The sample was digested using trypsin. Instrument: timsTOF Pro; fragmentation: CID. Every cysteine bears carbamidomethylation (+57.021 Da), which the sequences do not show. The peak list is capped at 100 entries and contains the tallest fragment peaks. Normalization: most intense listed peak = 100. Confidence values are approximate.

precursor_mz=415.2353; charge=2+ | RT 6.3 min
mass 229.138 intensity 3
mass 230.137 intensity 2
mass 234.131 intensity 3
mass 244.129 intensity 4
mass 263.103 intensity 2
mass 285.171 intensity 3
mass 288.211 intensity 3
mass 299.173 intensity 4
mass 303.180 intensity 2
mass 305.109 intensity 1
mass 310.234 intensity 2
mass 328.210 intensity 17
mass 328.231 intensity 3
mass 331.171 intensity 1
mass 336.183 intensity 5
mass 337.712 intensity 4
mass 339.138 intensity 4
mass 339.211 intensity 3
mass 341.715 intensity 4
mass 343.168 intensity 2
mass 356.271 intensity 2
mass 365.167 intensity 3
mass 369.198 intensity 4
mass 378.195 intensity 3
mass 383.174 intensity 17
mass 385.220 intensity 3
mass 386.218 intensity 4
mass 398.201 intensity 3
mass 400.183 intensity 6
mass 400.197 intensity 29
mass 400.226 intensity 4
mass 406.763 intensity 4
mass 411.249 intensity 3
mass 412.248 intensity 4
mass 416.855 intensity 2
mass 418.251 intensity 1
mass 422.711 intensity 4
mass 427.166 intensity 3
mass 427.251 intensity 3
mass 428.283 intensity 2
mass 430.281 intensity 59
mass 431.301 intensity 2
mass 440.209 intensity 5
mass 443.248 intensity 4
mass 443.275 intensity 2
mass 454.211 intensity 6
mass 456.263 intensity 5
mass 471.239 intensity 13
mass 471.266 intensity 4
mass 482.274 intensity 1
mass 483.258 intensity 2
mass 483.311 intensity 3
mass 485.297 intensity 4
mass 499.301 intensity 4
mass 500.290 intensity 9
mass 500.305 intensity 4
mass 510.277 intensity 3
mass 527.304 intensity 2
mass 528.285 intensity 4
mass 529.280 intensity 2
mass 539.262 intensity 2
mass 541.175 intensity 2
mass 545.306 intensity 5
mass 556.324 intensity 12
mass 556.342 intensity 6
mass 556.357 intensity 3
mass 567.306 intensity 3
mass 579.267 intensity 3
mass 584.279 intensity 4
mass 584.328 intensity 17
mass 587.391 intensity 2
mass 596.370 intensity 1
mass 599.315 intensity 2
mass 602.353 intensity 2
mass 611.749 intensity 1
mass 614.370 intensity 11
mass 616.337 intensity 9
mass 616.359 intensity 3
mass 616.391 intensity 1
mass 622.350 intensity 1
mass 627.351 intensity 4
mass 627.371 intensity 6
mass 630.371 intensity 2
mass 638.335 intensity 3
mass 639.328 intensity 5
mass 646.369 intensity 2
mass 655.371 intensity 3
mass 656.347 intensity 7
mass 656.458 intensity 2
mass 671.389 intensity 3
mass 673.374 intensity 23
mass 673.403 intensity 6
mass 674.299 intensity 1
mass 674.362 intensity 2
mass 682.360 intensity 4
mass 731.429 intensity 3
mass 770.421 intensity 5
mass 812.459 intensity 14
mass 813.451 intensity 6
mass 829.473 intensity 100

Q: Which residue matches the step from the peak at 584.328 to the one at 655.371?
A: The gap amounts to 71.043; the matching residue is alanine (A) at residue mass 71.037.

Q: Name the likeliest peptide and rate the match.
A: RGAN[Deamidated]ALAR
Certainty: confident, 99%

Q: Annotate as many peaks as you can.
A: b3 at 285.171, b4-NH3 at 383.174, b4 at 400.197, y4 at 430.281, b5-NH3 at 454.211, b5 at 471.239, y5-NH3 at 528.285, y5 at 545.306, a6 at 556.324, b6 at 584.328, y6-NH3 at 599.315, y6 at 616.337, b7-NH3 at 638.335, b7 at 655.371, y7-NH3 at 656.347, y7 at 673.374, prec at 829.473

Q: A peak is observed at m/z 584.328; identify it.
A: You are looking at b6 at m/z 584.328, which corresponds to the first 6 residues (RGANAL), charge 1+.

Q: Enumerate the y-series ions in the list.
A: y4, y5, y6 and y7.

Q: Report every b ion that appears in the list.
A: b3, b4, b5, b6 and b7.